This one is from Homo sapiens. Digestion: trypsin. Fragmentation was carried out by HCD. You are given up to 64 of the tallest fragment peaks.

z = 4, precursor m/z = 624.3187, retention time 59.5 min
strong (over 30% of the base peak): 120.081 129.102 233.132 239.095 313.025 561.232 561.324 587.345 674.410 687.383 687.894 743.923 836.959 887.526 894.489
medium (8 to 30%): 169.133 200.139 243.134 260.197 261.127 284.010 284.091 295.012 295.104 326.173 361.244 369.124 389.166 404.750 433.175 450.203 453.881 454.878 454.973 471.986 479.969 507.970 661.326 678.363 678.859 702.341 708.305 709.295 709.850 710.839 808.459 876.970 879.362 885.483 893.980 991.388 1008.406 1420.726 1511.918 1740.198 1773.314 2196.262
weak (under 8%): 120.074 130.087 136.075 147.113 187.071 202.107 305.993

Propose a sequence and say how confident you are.
M[+15.9949]LGDQFNGELEASAKNVIAETIK - almost certain

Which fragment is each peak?
y1 147.113
y2 260.197
y3 361.244
y5 561.324
y6 674.410
y8 887.526
y11^2+ 587.345
y13^2+ 687.383
y14^2+ 743.923
y16^2+ 836.959
y17^2+ 893.980
b2 261.127
b4 433.175
b5 561.232
b6 708.305
b8 879.362
b9 1008.406
y1-H2O 129.102
y1-NH3 130.087
b9-NH3 991.388
a2 233.132
int. GE 187.071
int. AK 200.139
int. EL 243.134
F immonium 120.081
y17^2+ isotope 894.489

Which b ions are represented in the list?
b2, b4, b5, b6, b8 and b9.

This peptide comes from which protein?
Bcl-2-like protein 15 (BCL2L15, Q5TBC7), residues 59 to 81.

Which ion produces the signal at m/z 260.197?
The peak at m/z 260.197 comes from y2, that is, the last 2 residues (IK), charge 1+.

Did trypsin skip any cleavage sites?
Missed after K15; count 1.